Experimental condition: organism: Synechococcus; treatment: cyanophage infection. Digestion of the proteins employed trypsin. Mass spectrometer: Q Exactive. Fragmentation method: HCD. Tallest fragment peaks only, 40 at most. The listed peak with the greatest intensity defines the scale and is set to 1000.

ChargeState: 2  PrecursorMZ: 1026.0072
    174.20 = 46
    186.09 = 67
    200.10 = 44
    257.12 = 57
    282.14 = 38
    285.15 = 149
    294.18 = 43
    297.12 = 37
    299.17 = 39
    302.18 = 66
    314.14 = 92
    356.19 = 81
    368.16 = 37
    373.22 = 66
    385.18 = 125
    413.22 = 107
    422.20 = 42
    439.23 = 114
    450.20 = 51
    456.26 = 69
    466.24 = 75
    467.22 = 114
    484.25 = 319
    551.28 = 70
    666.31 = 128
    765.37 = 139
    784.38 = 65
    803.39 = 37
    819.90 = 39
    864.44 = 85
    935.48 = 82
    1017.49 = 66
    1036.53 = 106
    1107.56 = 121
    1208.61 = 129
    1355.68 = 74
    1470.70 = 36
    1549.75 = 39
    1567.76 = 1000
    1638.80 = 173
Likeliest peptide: VGQQAPDFTATAVVDQEFK
ID confidence: 99%
Modified residues: none
Molecular formula: C91H139N23O31
Precursor mass error: -0.4 ppm
Cleavages seen: 14 of 18
Observed mass: 2050.000 Da
Fragment assignments: 186.09 = internal-GQ | 200.10 = internal-QA | 257.12 = internal-QQ | 285.15 = b3 | 294.18 = y2 | 314.14 = internal-GQQ | 385.18 = internal-GQQA | 413.22 = b4 | 456.26 = a5 | 466.24 = b5-H2O | 467.22 = b5-NH3 | 484.25 = b5 | 551.28 = y4 | 666.31 = y5 | 765.37 = y6 | 784.38 = y14++ | 819.90 = y15++ | 864.44 = y7 | 935.48 = y8 | 1017.49 = precursor-NH3++ | 1036.53 = y9 | 1107.56 = y10 | 1208.61 = y11 | 1355.68 = y12 | 1470.70 = y13 | 1549.75 = y14-H2O | 1567.76 = y14 | 1638.80 = y15